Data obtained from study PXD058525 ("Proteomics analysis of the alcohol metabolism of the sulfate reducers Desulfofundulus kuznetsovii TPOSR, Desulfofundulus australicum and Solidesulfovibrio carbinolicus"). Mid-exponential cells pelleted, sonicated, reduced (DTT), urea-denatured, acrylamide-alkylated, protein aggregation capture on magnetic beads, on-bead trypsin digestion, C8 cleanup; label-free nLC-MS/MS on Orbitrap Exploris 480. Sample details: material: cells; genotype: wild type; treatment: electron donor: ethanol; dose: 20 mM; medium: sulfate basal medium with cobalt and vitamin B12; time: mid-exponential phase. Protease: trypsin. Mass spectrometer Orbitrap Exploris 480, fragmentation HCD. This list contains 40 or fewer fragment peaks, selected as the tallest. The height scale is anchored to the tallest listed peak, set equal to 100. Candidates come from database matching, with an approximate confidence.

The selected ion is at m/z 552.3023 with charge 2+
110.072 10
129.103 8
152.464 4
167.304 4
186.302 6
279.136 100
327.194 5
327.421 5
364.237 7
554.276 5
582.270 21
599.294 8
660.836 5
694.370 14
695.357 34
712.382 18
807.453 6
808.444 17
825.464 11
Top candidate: QGYIHLLPY
Estimated confidence: 85%
Modifications: none | Molecular formula: C54H78N12O13 | Monoisotopic mass: 1102.5811 Da | Error: +8.1 ppm | Bond coverage: 3 of 8 | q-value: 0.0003 | Protein: Pyruvate carboxylase (C3Y92_12890, A0A4P6HN69) | Measured neutral mass: 1102.590 Da | Specificity: one end was not made by the enzyme | Order not fixed by the main ion series: Q1-H5, P8-Y9
Assigned peaks:
y2+	279.136
b6-NH3+	695.357
b5-NH3+	582.270
b6+	712.382
b7-NH3+	808.444
b6-H2O+	694.370
b7+	825.464
immonium H	110.072
b5+	599.294
IHL internal	364.237
b7-H2O+	807.453